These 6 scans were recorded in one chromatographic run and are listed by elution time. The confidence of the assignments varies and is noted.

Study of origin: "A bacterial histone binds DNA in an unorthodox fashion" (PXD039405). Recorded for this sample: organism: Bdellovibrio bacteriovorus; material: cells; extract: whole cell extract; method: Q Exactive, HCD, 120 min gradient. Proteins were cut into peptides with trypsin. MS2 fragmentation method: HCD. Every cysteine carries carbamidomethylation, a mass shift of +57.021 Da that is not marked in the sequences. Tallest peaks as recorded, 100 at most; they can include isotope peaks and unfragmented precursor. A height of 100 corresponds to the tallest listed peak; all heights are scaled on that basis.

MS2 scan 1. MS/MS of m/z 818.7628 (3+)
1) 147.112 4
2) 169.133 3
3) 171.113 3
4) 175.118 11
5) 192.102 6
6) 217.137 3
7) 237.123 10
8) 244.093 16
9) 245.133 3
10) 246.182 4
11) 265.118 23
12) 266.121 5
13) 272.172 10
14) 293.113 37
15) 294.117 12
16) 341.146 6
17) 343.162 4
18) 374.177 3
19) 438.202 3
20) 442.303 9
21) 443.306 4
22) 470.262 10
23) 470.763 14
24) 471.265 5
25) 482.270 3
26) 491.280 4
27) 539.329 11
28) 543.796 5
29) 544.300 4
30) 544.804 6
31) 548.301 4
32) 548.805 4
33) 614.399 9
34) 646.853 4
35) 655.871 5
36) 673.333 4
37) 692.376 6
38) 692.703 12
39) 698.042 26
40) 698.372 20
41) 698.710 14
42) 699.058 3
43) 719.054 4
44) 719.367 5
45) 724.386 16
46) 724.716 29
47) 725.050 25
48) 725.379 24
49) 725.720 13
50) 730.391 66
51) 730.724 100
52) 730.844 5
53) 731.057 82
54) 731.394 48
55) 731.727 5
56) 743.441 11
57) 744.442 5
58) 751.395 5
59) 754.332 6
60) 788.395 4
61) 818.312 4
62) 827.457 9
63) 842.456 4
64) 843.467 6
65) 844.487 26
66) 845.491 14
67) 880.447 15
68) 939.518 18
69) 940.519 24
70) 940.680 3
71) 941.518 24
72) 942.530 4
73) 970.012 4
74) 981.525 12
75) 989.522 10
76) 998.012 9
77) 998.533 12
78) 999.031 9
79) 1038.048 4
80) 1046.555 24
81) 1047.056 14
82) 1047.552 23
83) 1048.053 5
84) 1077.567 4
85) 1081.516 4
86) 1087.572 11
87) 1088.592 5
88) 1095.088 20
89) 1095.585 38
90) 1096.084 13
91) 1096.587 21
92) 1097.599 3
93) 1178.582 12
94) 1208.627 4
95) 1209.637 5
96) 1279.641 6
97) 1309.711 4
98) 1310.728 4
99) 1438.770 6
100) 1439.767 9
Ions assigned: 175.118 = y1 +R; 614.399 = y5; 743.441 = y6 +E; 844.487 = y7 +T; 491.280 = y8(2+) +H; 1095.585 = y9 +N; 548.301 = y9(2+); 1309.711 = y11 +TI; 1438.770 = y12 +E; 998.012 = y18(2+); 1046.555 = y19(2+) +P; 698.042 = y19(3+); 1095.088 = y20(2+) +P; 730.391 = y20(3+); 265.118 = b2 +YT; 827.457 = y7-NH3; 482.270 = y8-H2O(2+); 1077.567 = y9-H2O; 646.853 = y11-NH3(2+); 989.522 = y18-NH3(2+); 1038.048 = y19-NH3(2+); 237.123 = a2; 244.093 = internal-GGE; 341.146 = internal-PGGE; 343.162 = internal-ENV; 438.202 = internal-PPGGE; 266.121 = b2+i; 548.805 = y9(2+)+i; 698.372 = y19(3+)+i; 698.710 = y19(3+)+2i; 730.724 = y20(3+)+i; 731.057 = y20(3+)+2i; 731.394 = y20(3+)+3i; 744.442 = y6+i; 845.491 = y7+i; 1047.056 = y19(2+)+i; 1047.552 = y19(2+)+2i; 1048.053 = y19(2+)+3i; 1096.587 = y9+i; 1097.599 = y9+2i; 1439.767 = y12+i
Proposed peptide: YTPPGGEVTIETINHTENVIIR via the M+1 peak (prob. 0.99)
Backbone bonds with an ion: 11 of 21

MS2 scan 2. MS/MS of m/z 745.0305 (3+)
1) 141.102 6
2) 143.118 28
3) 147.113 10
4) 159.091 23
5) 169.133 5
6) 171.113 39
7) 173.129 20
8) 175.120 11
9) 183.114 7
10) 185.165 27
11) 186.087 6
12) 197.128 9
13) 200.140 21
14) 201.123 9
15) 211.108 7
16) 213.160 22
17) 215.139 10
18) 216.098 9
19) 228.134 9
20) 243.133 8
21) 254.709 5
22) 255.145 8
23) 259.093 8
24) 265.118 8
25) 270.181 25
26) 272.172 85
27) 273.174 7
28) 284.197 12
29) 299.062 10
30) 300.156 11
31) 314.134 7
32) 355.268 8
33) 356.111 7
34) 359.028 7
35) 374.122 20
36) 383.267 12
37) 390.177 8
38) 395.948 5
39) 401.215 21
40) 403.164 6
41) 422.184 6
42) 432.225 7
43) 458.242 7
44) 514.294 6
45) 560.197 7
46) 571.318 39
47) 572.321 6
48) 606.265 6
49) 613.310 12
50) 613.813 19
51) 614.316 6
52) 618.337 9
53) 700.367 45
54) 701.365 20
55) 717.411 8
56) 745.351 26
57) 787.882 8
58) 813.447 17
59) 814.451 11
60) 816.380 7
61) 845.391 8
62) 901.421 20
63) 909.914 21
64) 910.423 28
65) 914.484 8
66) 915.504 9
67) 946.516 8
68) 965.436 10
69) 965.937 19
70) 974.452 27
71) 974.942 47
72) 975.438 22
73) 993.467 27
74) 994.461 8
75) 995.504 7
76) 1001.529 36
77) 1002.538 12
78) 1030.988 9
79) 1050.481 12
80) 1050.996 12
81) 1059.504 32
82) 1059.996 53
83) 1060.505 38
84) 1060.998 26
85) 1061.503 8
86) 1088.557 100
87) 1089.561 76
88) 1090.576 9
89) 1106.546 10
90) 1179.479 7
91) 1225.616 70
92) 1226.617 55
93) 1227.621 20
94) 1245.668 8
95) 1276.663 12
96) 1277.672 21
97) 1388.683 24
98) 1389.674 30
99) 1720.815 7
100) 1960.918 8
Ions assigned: 175.120 = y1 +R; 272.172 = y2 +P; 401.215 = y3 +E; 514.294 = y4 +I; 571.318 = y5 +G; 700.367 = y6 +E; 813.447 = y7 +I; 914.484 = y8 +T; 1001.529 = y9 +S; 1088.557 = y10 +S; 1225.616 = y11 +H; 613.310 = y11(2+); 1388.683 = y12 +Y; 787.882 = y13(2+) +W; 845.391 = y14(2+) +D; 909.914 = y15(2+) +E; 974.452 = y16(2+) +E; 1030.988 = y17(2+) +I; 1059.504 = y18(2+) +G; 171.113 = b2 +IG; 284.197 = b3 +I; 255.145 = y2-NH3; 901.421 = y15-NH3(2+); 965.436 = y16-H2O(2+); 965.937 = y16-NH3(2+); 1050.481 = y18-H2O(2+); 1050.996 = y18-NH3(2+); 143.118 = a2; 197.128 = internal-TI-H2O; 215.139 = internal-TI; 243.133 = internal-IE; 259.093 = internal-EE; 300.156 = internal-GIE; 356.111 = internal-EED-H2O; 374.122 = internal-EED; 560.197 = internal-EEDW; 159.091 = immonium W; 273.174 = y2+i; 572.321 = y5+i; 613.813 = y11(2+)+i; 614.316 = y11(2+)+2i; 701.365 = y6+i; 814.451 = y7+i; 910.423 = y15(2+)+i; 1002.538 = y9+i; 1089.561 = y10+i; 1226.617 = y11+i; 1227.621 = y11+2i; 1389.674 = y12+i
Proposed peptide: IGIEEDWYHSSTIEGIEPR via the M+2 peak (prob. 0.99)
Backbone bonds with an ion: 18 of 18

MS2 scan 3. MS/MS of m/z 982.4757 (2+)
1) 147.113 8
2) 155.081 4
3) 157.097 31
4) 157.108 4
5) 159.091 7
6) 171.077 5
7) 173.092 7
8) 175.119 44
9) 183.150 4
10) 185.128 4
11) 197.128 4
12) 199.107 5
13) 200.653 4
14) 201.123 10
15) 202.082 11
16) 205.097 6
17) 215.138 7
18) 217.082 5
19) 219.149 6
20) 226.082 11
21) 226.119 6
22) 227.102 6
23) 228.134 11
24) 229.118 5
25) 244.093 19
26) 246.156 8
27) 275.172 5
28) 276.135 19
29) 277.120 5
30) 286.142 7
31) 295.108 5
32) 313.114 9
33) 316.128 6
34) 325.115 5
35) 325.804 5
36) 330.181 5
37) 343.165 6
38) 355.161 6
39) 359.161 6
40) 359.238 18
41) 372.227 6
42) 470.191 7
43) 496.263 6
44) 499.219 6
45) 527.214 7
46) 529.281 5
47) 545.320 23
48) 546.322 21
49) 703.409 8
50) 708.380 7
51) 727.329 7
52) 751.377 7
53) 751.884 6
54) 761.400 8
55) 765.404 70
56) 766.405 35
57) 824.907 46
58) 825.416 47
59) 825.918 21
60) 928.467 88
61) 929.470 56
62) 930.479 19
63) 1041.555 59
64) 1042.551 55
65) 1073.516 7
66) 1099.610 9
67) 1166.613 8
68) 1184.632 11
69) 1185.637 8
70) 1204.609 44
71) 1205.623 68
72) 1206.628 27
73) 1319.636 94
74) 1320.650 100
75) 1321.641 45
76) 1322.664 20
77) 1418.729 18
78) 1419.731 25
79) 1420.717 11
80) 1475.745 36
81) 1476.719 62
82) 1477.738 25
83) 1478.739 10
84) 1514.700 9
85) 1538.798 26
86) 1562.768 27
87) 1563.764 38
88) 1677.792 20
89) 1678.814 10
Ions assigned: 175.119 = y1 +R; 246.156 = y2 +A; 359.238 = y3 +L; 545.320 = y4 +W; 708.380 = y5 +Y; 765.404 = y6 +G; 928.467 = y7 +Y; 1041.555 = y8 +L; 1204.609 = y9 +Y; 1319.636 = y10 +D; 1418.729 = y11 +V; 1475.745 = y12 +G; 1562.768 = y13 +S; 157.097 = b2 +GV; 286.142 = b3 +E; 157.108 = y1-H2O; 470.191 = b5-NH3; 527.214 = b6-NH3; 185.128 = internal-LA; 201.123 = internal-VE-CO; 202.082 = internal-NS; 226.082 = internal-EN-H2O; 229.118 = internal-VE; 244.093 = internal-EN; 159.091 = immonium W; 546.322 = y4+i; 766.405 = y6+i; 929.470 = y7+i; 930.479 = y7+2i; 1042.551 = y8+i; 1320.650 = y10+i; 1419.731 = y11+i; 1563.764 = y13+i
Proposed peptide: GVENSGVDYLYGYWLAR via the M+2 peak (prob. 0.75) or GVEN(deam)SGVDYLYGYWLAR via the M+1 peak (prob. 0.20)

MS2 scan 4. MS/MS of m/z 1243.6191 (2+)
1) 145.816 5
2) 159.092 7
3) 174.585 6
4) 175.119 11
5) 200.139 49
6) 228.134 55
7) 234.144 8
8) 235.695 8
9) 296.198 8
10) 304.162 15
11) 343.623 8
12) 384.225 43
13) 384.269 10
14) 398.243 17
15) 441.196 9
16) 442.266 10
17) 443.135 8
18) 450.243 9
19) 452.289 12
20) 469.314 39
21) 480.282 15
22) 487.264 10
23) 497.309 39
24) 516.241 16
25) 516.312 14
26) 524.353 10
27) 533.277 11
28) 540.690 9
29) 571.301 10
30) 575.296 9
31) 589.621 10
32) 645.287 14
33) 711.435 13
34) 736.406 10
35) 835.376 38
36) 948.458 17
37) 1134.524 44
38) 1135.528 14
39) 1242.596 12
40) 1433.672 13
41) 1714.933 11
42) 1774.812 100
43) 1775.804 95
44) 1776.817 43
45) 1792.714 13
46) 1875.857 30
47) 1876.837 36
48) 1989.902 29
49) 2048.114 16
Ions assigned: 234.144 = y2 +SK; 835.376 = y7; 948.458 = y8 +I; 1134.524 = y9 +W; 1433.672 = y12 +GEI; 1774.812 = y15 +PDE; 1875.857 = y16 +T; 228.134 = b2 +NI; 384.225 = b4 +VG; 497.309 = b5 +L; 711.435 = b7 +LT; 480.282 = b5-NH3; 200.139 = a2; 469.314 = a5; 159.092 = immonium W; 1135.528 = y9+i; 1775.804 = y15+i; 1776.817 = y15+2i
Proposed peptide: NIVGLLTPDEGEIWIDEEEVSK via the M+1 peak (prob. 0.90)
Backbone bonds with an ion: 10 of 21

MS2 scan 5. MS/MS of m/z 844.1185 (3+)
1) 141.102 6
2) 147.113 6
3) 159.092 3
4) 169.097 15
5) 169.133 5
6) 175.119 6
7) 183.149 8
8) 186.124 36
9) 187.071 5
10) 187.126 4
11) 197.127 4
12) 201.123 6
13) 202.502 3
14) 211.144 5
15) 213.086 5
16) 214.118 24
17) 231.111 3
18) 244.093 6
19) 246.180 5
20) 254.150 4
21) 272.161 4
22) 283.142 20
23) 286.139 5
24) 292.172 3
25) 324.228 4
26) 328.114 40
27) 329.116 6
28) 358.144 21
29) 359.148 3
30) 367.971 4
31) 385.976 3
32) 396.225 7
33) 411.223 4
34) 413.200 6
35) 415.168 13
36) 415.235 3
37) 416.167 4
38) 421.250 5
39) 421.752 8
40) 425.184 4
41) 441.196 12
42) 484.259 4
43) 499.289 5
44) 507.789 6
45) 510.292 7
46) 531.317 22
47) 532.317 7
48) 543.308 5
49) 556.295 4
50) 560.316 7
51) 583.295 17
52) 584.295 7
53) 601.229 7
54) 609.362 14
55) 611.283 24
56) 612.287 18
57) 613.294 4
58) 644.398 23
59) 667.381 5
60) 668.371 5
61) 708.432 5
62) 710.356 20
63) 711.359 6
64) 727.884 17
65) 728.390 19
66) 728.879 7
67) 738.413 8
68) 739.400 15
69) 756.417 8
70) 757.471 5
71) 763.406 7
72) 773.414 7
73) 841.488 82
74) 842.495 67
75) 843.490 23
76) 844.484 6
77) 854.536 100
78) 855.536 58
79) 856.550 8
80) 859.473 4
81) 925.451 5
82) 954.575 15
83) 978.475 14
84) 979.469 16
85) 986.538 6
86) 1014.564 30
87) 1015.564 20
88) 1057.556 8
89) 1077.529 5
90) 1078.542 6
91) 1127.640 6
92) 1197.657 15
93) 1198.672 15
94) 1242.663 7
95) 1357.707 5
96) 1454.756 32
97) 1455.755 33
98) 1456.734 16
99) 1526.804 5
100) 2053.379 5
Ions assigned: 147.113 = y1 +K; 246.180 = y2 +V; 531.317 = y5 +GEV; 644.398 = y6 +L; 757.471 = y7 +L; 854.536 = y8 +P; 1014.564 = y9 +C; 507.789 = y9(2+); 1127.640 = y10 +L; 1242.663 = y11 +D; 1357.707 = y12 +D; 1454.756 = y13 +P; 727.884 = y13(2+); 763.406 = y14(2+) +A; 214.118 = b2 +NV; 756.417 = b8; 283.142 = b3-H2O; 396.225 = b4-H2O; 667.381 = b7-H2O; 668.371 = b7-NH3; 738.413 = b8-H2O; 739.400 = b8-NH3; 986.538 = b10-H2O; 1057.556 = b11-H2O; 186.124 = a2; 141.102 = internal-AP-CO; 169.097 = internal-AP; 183.149 = internal-PL-CO; 187.071 = internal-GE; 201.123 = internal-SL; 211.144 = internal-PL; 213.086 = internal-PD; 254.150 = internal-LTG-H2O; 272.161 = internal-LTG; 286.139 = internal-GEV; 324.228 = internal-PLL; 328.114 = internal-PDD; 441.196 = internal-PDDL; 484.259 = internal-LCPL; 510.292 = internal-PLLGE; 601.229 = internal-PDDLC; 609.362 = internal-PLLGEV; 187.126 = a2+i; 329.116 = internal-PDD+i; 532.317 = y5+i; 728.390 = y13(2+)+i; 855.536 = y8+i; 1015.564 = y9+i; 1455.755 = y13+i
Proposed peptide: NVSLTGLAFTAPDDLCPLLGEVVK via the M+1 peak (prob. 0.99)
Backbone bonds with an ion: 14 of 23

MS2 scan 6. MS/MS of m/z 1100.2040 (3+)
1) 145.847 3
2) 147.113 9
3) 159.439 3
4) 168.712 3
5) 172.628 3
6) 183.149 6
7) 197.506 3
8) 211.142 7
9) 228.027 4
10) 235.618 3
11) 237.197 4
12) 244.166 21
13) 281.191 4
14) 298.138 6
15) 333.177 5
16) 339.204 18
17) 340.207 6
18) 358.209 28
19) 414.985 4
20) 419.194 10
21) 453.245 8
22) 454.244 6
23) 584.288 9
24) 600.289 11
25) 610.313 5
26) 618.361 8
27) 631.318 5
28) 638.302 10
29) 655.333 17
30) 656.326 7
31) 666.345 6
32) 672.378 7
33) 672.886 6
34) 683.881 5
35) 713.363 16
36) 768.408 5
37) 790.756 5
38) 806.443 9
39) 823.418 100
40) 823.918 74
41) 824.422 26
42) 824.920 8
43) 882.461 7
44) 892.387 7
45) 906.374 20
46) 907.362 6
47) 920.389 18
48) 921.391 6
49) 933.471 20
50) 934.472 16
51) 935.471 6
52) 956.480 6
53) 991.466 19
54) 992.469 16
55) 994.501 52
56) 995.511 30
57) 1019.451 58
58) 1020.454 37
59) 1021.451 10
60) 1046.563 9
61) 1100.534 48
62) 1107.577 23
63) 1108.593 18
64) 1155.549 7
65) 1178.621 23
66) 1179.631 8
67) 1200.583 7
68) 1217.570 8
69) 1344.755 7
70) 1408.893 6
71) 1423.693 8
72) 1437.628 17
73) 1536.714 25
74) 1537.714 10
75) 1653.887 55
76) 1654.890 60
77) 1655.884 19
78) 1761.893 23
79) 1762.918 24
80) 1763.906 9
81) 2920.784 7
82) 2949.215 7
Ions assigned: 147.113 = y1 +K; 244.166 = y2 +P; 358.209 = y3 +N; 618.361 = y5 +FI; 806.443 = y7 +ST; 994.501 = y9 +GM; 1107.577 = y10 +I; 1178.621 = y11 +A; 655.333 = y12(2+) +M; 1423.693 = y13 +N; 1761.893 = y16 +PLQ; 631.318 = b6; 339.204 = internal-PLQ; 419.194 = internal-PTYG; 453.245 = internal-PLQN; 584.288 = internal-PLQNM; 340.207 = internal-PLQ+i; 995.511 = y9+i; 1179.631 = y11+i
Proposed peptide: VPYGVDGCGIPTYGVPLQNMAIGMSTFINPK via the M+2 peak (prob. 0.75) or VPYGVDGCGIPTYGVPLQ(deam)NMAIGMSTFINPK via the M+1 peak (prob. 0.15) or another sequence or form (prob. 0.10)